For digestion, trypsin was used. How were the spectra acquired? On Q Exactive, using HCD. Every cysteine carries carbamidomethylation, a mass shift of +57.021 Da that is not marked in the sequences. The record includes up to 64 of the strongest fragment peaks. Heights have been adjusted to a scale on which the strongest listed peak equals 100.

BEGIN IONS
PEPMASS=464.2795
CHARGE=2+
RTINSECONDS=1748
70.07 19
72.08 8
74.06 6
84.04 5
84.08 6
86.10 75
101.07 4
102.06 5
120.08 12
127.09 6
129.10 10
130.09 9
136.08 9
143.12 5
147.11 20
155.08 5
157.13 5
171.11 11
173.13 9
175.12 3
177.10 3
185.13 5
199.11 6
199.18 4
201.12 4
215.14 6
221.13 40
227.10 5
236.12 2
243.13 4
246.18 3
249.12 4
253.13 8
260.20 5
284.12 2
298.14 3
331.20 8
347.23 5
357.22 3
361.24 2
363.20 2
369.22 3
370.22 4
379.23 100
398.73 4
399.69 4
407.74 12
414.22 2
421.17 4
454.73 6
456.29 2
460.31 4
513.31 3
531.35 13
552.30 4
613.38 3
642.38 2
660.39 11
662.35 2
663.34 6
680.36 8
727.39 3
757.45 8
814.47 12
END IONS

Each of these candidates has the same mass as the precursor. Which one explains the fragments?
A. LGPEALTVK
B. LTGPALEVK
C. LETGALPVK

(A)
Matching the b and y ions to the spectrum gives 11 for A, 5 for B and 5 for C.

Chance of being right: 0.99
Identified fragments: 379.23 [y7++]; 86.10 [L/I immonium]; 147.11 [y1]; 70.07 [P immonium]; 531.35 [y5]; 407.74 [y8++]; 814.47 [y8]; 171.11 [b2]; 660.39 [y6]; 129.10 [y1-H2O]; 173.13 [int(TV-CO)]; 130.09 [y1-NH3]; 72.08 [V immonium]; 757.45 [y7]; 215.14 [int(LT)]; 127.09 [int(GP-CO)]; 74.06 [T immonium]; 199.11 [int(PE-CO)]; 84.08 [K-NH3 immonium]; 227.10 [int(PE)]; 157.13 [int(AL-CO)]; 155.08 [int(GP)]; 102.06 [E immonium]; 143.12 [a2]; 185.13 [int(AL)]; 347.23 [y3]; 84.04 [E-H2O immonium]; 460.31 [y4]; 201.12 [int(TV)]; 398.73 [y8-H2O++]; 370.22 [y7-H2O++]; 298.14 [int(PEA)]; 246.18 [y2]; 642.38 [y6-H2O]; 284.12 [int(GPE)]